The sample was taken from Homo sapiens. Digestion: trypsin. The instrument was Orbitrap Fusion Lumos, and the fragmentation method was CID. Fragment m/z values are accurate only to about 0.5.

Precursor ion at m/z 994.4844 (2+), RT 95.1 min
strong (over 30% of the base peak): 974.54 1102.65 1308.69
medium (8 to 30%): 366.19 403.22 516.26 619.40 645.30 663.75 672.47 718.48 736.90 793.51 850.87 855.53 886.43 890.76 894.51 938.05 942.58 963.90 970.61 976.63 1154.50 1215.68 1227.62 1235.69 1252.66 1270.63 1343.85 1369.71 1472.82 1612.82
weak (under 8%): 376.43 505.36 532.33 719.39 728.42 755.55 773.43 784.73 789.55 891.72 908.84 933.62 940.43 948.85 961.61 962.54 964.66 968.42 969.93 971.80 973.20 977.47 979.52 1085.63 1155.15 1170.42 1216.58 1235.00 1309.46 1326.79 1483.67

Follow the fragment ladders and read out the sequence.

The precursor ion at m/z 994.4844 carries charge 2+, so its neutral mass is 1986.954 Da.

The y series is read from the C-terminus and starts from water plus a proton (19.018):
y1 376.43: +357.41 = K(+229.16)
y2 505.36: +128.93 = E
y3 619.40: +114.04 = N
y4 718.48: +99.08 = V
y5 855.53: +137.05 = H
y6 942.58: +87.05 = S
y7 1102.65: +160.07 = C(+57.02)
y8 1215.68: +113.03 = L/I
y9 1343.85: +128.17 = Q
y10 1472.82: +128.97 = E
Beyond the last y ion, up to the whole peptide (MH+): 515.14 = an unresolved gap

b series from the N-terminal end, starting value H+ (1.007):
b? 403.22: +402.21 = an unresolved gap
b? 516.26: +113.04 = L/I
b? 645.30: +129.04 = E
b? 773.43: +128.13 = Q
b? 886.43: +113.00 = L/I
b? 1270.63: +384.20 = an unresolved gap
b? 1369.71: +99.08 = V
b? 1483.67: +113.96 = N
b? 1612.82: +129.15 = E
From the end of the b ladder to the whole peptide (MH+, less water): 357.13 = K(+229.16)

From these steps alone: {402.21}LEQLC(+57.02)SHVNEK(+229.16). Each L may be isoleucine.

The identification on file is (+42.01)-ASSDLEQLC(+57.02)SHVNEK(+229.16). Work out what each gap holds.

The gap of 402.21 is (+42.01)-ASSD, calculated 402.139.
The whole peptide comes to 1986.952 Da, against 1986.954 measured.

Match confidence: very high
Peak identities:
376.43	y1
403.22	b4
505.36	y2
516.26	b5
619.40	y3
645.30	b6
672.47	y9++
718.48	y4
719.39	y4 M+1
736.90	y10++
773.43	b7
793.51	y11++
850.87	y12++
855.53	y5
886.43	b8
894.51	y13++
938.05	y14++
942.58	y6
1085.63	y7-NH3
1102.65	y7
1215.68	y8
1216.58	y8 M+1
1252.66	b11-H2O
1270.63	b11
1326.79	y9-NH3
1343.85	y9
1369.71	b12
1472.82	y10
1483.67	b13
1612.82	b14